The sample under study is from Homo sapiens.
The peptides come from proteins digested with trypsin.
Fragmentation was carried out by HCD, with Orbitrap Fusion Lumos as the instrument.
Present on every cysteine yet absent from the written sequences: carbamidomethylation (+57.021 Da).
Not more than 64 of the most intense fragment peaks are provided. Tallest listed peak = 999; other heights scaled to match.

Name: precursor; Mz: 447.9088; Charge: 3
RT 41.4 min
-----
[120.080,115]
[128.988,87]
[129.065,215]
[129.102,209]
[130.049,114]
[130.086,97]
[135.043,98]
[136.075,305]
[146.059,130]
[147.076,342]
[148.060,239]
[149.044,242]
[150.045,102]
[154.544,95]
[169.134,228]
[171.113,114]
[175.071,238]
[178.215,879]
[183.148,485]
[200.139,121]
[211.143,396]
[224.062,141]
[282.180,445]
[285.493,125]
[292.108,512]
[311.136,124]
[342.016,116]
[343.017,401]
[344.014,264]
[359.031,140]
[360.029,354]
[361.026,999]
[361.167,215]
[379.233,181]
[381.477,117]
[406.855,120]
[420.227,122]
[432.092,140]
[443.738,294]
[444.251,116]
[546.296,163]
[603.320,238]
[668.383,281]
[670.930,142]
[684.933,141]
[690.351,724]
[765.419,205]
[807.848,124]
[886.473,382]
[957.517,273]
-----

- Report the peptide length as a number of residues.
  12 residues long.

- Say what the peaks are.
  - y3 +EK[+114.0429]R, 546.296
- y4 +G, 603.320
- y5 +S, 690.351
- y7 +PV, 886.473
- y7²⁺, 443.738
- y8 +A, 957.517
- b2 +SS, 175.071
- a2, 147.076
- internal PLA, 282.180
- internal PLAP, 379.233

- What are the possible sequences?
  SSPLAPVSGEK[+114.0429]R
Conf.: very high

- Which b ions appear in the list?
  b2.

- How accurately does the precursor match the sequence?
  m/z calculated: 447.9089. Resulting error: -0.2 ppm.

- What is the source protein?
  Lipase maturation factor 2 (LMF2, Q9BU23), residues 663 to 674.

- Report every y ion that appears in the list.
  y3, y4, y5, y7 and y8.